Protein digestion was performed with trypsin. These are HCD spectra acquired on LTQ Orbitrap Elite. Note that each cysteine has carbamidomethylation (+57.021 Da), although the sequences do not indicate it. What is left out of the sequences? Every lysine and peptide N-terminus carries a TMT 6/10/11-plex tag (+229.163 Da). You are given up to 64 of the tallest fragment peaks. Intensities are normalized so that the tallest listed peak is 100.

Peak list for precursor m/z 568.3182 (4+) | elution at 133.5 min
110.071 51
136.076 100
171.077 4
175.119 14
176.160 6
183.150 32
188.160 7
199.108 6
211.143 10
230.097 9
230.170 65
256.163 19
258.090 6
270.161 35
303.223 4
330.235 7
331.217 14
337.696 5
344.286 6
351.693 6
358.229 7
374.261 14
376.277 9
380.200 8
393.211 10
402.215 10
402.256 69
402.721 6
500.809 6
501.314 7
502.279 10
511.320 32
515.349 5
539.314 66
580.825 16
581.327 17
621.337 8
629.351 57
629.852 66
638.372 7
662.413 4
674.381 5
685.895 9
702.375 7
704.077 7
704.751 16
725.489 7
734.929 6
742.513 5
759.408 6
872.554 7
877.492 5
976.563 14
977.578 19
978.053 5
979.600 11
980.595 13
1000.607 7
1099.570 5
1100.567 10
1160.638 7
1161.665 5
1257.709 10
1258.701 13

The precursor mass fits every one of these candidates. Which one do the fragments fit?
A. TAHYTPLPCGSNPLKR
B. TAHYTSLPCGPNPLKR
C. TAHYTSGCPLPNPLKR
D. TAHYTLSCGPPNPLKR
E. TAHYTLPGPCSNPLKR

It's A: TAHYTPLPCGSNPLKR.

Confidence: 99%
What each peak is:
175.119 → y1 +R
742.513 → y4 +PLK
1000.607 → y7 +GSN
500.809 → y7++
1160.638 → y8 +C
580.825 → y8++
629.351 → y9++ +P
685.895 → y10++ +L
331.217 → b1 +T
402.256 → b2 +A
539.314 → b3 +H
270.161 → b3++
702.375 → b4 +Y
351.693 → b4++
402.215 → b5++ +T
515.349 → y2-NH3
725.489 → y4-NH3
393.211 → b5-H2O++
303.223 → a1
374.261 → a2
511.320 → a3
674.381 → a4
183.150 → internal-PL-CO
199.108 → internal-TP
211.143 → internal-PL
230.097 → internal-PC-CO
258.090 → internal-PC
110.071 → H immonium
136.076 → Y immonium
230.170 → cleaved tag
501.314 → y7++ M+1
581.327 → y8++ M+1
629.852 → y9++ M+1